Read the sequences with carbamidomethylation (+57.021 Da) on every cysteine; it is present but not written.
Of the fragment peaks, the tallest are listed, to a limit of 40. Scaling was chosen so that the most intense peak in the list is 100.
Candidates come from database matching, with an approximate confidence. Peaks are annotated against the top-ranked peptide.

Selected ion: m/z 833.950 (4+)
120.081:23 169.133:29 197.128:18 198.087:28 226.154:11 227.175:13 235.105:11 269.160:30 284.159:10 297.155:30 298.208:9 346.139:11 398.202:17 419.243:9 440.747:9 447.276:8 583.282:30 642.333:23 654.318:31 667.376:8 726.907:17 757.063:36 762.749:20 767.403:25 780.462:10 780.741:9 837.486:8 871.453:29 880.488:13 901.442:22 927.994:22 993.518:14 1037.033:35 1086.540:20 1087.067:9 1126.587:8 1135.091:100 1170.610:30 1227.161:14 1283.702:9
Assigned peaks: y20++ = 1135.091, y20+++ = 757.063, y18++ = 1037.033, b7+ = 654.318, b3+ = 297.155, b6+ = 583.282, y21++ = 1170.610, a3+ = 269.160, y15++ = 871.453, int. PV-CO = 169.133, b2+ = 198.087, b8+ = 767.403, imm. F = 120.081, y5+ = 642.333, y16++ = 927.994, int. PV = 197.128, y12++ = 726.907, b4+ = 398.202, y17++ = 993.518, y22++ = 1227.161, int. IL = 227.175, b9+ = 880.488, int. PVS = 284.159, y21+++ = 780.741, y23++ = 1283.702, y20-NH3++ = 1126.587
Best candidate: (carb)-GPVTNAAILLAPVSMLSSDFRPSLPLPHFNK
Estimated confidence: 99%
Elemental formula: C152H242N40O42S | Theoretical neutral mass: 3331.7751 Da | Source protein: WD repeat-containing protein 18 (WDR18, Q9BV38) | Location: 311-341 | Organism: Homo sapiens | Observed mass: 3331.771 Da | Stretches of unproven order: G1-P2, N5-A6, P12-V13, S17-D19, F20-L26, P27-K31

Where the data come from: Organism(s): Homo sapiens. Experimental condition: material: cell line; strain: 59M. Enzymatic digestion was performed using trypsin. Method used for fragmentation: HCD.